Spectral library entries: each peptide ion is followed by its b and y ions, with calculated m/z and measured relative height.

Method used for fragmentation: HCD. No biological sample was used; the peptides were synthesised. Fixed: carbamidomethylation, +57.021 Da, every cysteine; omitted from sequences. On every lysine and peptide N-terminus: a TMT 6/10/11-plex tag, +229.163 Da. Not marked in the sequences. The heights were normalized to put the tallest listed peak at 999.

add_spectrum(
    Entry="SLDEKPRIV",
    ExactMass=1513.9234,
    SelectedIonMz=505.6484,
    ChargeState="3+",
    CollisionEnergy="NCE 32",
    mz=[485.816, 545.313, 516.310, 421.295, 674.356, 484.324, 231.170, 430.286, 118.086, 317.202, 564.837, 599.871, 543.329],
    intensity=[999, 749, 669, 230, 120, 110, 50, 50, 40, 40, 40, 40, 20],
    annotation=["y6^2+", "b3", "b5^2+", "y5^2+", "b4", "y4", "y2", "b2", "y1", "b1", "b6^2+", "y8^2+", "y7^2+"]
)

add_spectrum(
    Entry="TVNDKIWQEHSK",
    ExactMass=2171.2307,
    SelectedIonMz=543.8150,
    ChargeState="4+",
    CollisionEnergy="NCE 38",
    mz=[565.353, 463.308, 508.811, 658.392, 600.367, 300.687, 376.276, 786.943, 722.422, 659.356, 729.409, 430.286, 331.218, 522.277, 505.301, 570.651, 365.208, 857.468, 599.661, 429.238, 1043.547, 578.819, 614.681],
    intensity=[999, 979, 809, 330, 320, 310, 280, 250, 240, 190, 140, 70, 60, 60, 50, 50, 40, 40, 30, 20, 20, 10, 10],
    annotation=["b6^2+", "y2", "b5^2+", "b7^2+", "y3", "y3^2+", "y1", "b9^2+", "b8^2+", "b4", "y4", "b2", "b1", "y6^2+", "y8^3+", "b10^3+", "y4^2+", "y5", "b11^3+", "y5^2+", "y6", "y7^2+", "y11^3+"]
)

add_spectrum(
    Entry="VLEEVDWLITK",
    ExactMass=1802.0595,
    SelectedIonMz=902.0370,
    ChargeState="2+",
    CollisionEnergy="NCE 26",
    mz=[889.571, 914.503, 477.323, 1213.667],
    intensity=[999, 999, 666, 333],
    annotation=["y5", "b6", "y2", "b8"]
)

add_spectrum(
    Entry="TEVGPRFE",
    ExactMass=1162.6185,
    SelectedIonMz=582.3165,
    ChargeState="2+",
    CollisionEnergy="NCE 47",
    mz=[460.260, 616.350, 559.329, 331.218, 704.373, 295.129, 605.304, 148.060, 548.283, 435.256, 833.415, 713.403, 451.230],
    intensity=[999, 539, 350, 240, 240, 140, 140, 100, 90, 80, 60, 40, 20],
    annotation=["b2", "b4", "b3", "b1", "y6", "y2", "y5", "y1", "y4", "b6^2+", "y7", "b5", "y3"]
)

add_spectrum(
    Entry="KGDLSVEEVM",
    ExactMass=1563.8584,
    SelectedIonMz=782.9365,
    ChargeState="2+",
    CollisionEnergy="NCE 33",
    mz=[658.877, 594.355, 708.411, 480.300, 529.834, 150.058, 249.127, 759.477, 1187.704, 959.593, 1058.661, 1316.746, 587.428, 872.561],
    intensity=[999, 509, 240, 230, 180, 60, 60, 60, 40, 30, 30, 30, 20, 10],
    annotation=["b8^2+", "b7^2+", "b9^2+", "b5^2+", "b6^2+", "y1", "y2", "b3", "b7", "b5", "b6", "b8", "b1", "b4"]
)

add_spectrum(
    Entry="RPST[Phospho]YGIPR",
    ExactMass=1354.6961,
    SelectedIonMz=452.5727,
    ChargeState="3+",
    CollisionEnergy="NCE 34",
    mz=[442.277, 605.341, 175.119, 272.172, 285.682, 193.639, 386.271, 486.231, 385.256, 376.189, 242.166, 136.589],
    intensity=[999, 869, 819, 559, 180, 140, 110, 110, 80, 70, 60, 50],
    annotation=["y4", "y5", "y1", "y2", "b3^2+", "b1^2+", "b1", "b6^2+", "y3", "b4^2+", "b2^2+", "y2^2+"]
)

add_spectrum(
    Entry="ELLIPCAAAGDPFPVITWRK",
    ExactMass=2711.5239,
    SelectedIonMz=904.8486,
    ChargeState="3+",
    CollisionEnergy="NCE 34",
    mz=[686.919, 698.465, 585.381, 1008.040, 564.858, 472.297, 1340.708, 1128.709, 1372.830, 359.213, 376.276, 1064.582, 638.392, 772.943, 808.462, 819.504, 843.980, 879.499, 932.588, 959.514, 718.456, 744.432, 955.548, 1026.586, 1097.623, 1544.879],
    intensity=[999, 554, 337, 271, 130, 109, 87, 76, 76, 65, 43, 33, 22, 22, 22, 22, 22, 22, 22, 22, 11, 11, 11, 11, 11, 11],
    annotation=["y9^2+", "b4", "b3", "y16^2+", "y7^2+", "b2", "b11", "y7", "y9", "b1", "y1", "y17^2+", "y8^2+", "y11^2+", "y12^2+", "y4", "y13^2+", "y14^2+", "y5", "y15^2+", "y3", "y10^2+", "b6", "b7", "b8", "y11"]
)

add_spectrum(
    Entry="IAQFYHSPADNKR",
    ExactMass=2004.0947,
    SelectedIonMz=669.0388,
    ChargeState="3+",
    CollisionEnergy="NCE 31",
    mz=[323.714, 929.537, 831.931, 538.790, 852.482, 689.418, 495.274, 343.254, 465.272, 508.788, 542.350, 175.119, 577.317, 646.420, 915.999, 1016.569, 658.849, 414.291, 1359.689, 732.383, 796.413, 381.227, 989.541, 1076.573, 1153.628, 266.692, 761.447],
    intensity=[999, 440, 410, 400, 390, 340, 330, 260, 240, 240, 230, 220, 200, 180, 170, 170, 140, 130, 110, 100, 100, 90, 70, 70, 40, 30, 30],
    annotation=["y3^2+", "y6", "y12^2+", "b7^2+", "b5", "b4", "b6^2+", "b1", "y6^2+", "y7^2+", "b3", "y1", "y8^2+", "y3", "b12^2+", "y7", "y9^2+", "b2", "b10", "y10^2+", "y11^2+", "y4^2+", "b6", "b7", "y8", "y2^2+", "y4"]
)

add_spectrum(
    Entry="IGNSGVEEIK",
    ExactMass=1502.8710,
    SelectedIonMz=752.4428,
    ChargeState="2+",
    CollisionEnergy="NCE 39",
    mz=[376.276, 343.254, 489.360, 1015.526, 1161.631, 886.483, 618.402, 757.441, 514.319, 400.276, 658.372, 747.445, 903.535, 1128.610, 990.567, 601.351, 846.513, 1104.610],
    intensity=[999, 639, 639, 609, 579, 430, 420, 390, 350, 330, 300, 280, 220, 210, 200, 190, 100, 80],
    annotation=["y1", "b1", "y2", "b8", "y9", "b7", "y3", "b6", "b3", "b2", "b5", "y4", "y6", "b9", "y7", "b4", "y5", "y8"]
)

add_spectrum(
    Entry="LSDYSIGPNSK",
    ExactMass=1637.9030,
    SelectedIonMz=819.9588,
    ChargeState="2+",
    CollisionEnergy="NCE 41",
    mz=[545.313, 731.425, 795.409, 343.254, 708.377, 674.403, 463.308, 376.276, 430.286, 844.509, 908.493, 965.514, 931.541, 1094.604, 577.351, 1176.610, 1296.663],
    intensity=[999, 509, 460, 290, 290, 280, 210, 200, 150, 100, 90, 90, 70, 50, 40, 20, 20],
    annotation=["b3", "y5", "b5", "b1", "b4", "y4", "y2", "y1", "b2", "y6", "b6", "b7", "y7", "y8", "y3", "b9", "y10"]
)

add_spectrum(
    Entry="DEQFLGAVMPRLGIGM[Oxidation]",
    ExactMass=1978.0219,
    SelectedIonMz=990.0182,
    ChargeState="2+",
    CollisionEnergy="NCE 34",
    mz=[990.509, 602.298, 345.197, 749.367, 474.240, 1089.578, 862.451, 1220.618, 919.472, 737.390, 989.527, 907.495, 759.418, 822.443, 878.984, 890.459, 1117.586, 223.075, 1230.670],
    intensity=[999, 279, 256, 256, 232, 209, 186, 139, 116, 93, 93, 70, 46, 46, 46, 46, 46, 23, 23],
    annotation=["b7", "b3", "b1", "b4", "b2", "b8", "b5", "b9", "b6", "b11^2+", "y9", "b15^2+", "y7", "b13^2+", "b14^2+", "y8", "y11", "y2", "y12"]
)

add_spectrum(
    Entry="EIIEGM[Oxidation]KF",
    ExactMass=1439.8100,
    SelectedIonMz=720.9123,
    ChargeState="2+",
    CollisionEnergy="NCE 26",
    mz=[714.424, 359.213, 472.297, 585.381, 727.401, 856.444, 638.373, 969.528, 1082.612, 523.344, 918.480],
    intensity=[999, 689, 559, 539, 480, 480, 470, 440, 370, 200, 120],
    annotation=["b4", "b1", "b2", "b3", "y4", "y5", "b7^2+", "y6", "y7", "y2", "b6"]
)

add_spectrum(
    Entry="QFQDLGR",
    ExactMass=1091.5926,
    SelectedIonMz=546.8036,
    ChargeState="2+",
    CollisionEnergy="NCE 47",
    mz=[175.119, 358.229, 345.224, 505.297, 748.383, 232.140, 633.356, 735.378, 588.310],
    intensity=[999, 759, 679, 240, 170, 160, 80, 30, 20],
    annotation=["y1", "b1", "y3", "b2", "b4", "y2", "b3", "y6", "y5"]
)